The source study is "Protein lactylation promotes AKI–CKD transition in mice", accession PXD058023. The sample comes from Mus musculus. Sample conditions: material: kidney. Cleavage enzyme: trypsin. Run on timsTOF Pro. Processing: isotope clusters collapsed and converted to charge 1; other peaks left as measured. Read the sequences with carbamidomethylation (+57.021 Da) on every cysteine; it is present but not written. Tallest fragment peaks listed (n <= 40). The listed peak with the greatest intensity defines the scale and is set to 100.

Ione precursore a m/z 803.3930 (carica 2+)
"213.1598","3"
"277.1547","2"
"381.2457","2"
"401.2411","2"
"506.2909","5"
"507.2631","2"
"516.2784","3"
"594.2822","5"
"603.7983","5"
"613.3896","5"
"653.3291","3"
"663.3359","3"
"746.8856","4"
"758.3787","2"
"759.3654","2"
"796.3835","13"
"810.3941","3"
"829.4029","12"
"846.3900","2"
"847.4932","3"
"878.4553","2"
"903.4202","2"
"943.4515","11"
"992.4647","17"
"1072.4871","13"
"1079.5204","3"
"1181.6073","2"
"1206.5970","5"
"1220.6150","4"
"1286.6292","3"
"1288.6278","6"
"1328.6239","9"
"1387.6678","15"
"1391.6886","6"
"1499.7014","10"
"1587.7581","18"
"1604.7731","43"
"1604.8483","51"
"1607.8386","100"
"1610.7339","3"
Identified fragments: 594.2822 -> y5, 796.3835 -> y7 +TT, 943.4515 -> y8 +F, 1072.4871 -> y9 +E, 1286.6292 -> y10 +K[hydroxyisobutyryl], 1387.6678 -> y11 +T, 663.3359 -> b5, 810.3941 -> b6 +F, 277.1547 -> y2-NH3, 759.3654 -> y12-NH3++, 516.2784 -> b4-H2O
Hits:
- AFTK[hydroxyisobutyryl]EFTTGENFK 90%
Modified residues: hydroxyisobutyrylation on K4
Elemental formula: C74H108N16O24
Calculated mass: 1604.7722 Da
Share of listed intensity explained: 18%
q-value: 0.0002
Protein match: Sulfhydryl oxidase 2 (Qsox2, Q3TMX7)
Species: Mus musculus
Observed mass: 1604.771 Da